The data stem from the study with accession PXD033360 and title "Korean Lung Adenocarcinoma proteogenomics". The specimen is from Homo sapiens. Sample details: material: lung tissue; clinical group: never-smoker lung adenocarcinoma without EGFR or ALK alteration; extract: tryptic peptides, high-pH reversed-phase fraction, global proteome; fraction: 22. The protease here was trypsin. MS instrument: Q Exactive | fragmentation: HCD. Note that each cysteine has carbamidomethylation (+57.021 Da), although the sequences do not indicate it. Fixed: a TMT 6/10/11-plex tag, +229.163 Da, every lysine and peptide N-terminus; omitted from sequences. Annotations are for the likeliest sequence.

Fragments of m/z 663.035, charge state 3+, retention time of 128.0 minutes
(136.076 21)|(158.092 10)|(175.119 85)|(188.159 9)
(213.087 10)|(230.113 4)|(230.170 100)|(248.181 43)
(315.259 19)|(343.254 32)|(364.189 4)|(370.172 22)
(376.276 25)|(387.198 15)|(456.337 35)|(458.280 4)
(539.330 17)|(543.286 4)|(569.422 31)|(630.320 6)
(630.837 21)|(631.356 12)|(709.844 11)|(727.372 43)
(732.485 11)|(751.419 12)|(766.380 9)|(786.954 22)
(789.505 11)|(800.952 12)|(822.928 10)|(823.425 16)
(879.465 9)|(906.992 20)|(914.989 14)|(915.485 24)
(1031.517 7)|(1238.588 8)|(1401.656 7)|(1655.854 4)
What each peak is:
* 136.076 = immonium Y
* 158.092 = y(1)-NH3
* 175.119 = y(1)
* 213.087 = int(PD)
* 230.170 = intact tag
* 315.259 = a(1)
* 343.254 = b(1)
* 364.189 = y(7)²⁺
* 370.172 = y(3)-NH3
* 387.198 = y(3)
* 456.337 = b(2)
* 543.286 = y(5)
* 569.422 = b(3)
* 630.320 = y(6)
* 709.844 = y(13)²⁺
* 727.372 = y(7)
* 732.485 = b(4)
* 751.419 = b(12)²⁺
* 766.380 = y(14)²⁺
* 789.505 = b(5)
* 800.952 = b(13)²⁺
* 822.928 = y(15)²⁺
* 823.425 = y(15)²⁺+i
* 906.992 = b(15)²⁺
* 1238.588 = y(12)-NH3
* 1401.656 = y(13)-NH3
Candidates:
  LLIYGNSNRPSGVPDR - 0.99
Mods: only the fixed ones | Molecular formula: C84[13C]4H144N25[15N]O26 | Explained intensity: 72% | Backbone bonds with an ion: 11 of 15 | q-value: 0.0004 | Observed mass: 1986.083 Da | Residues whose order the peaks leave open: N6-R9, P14-D15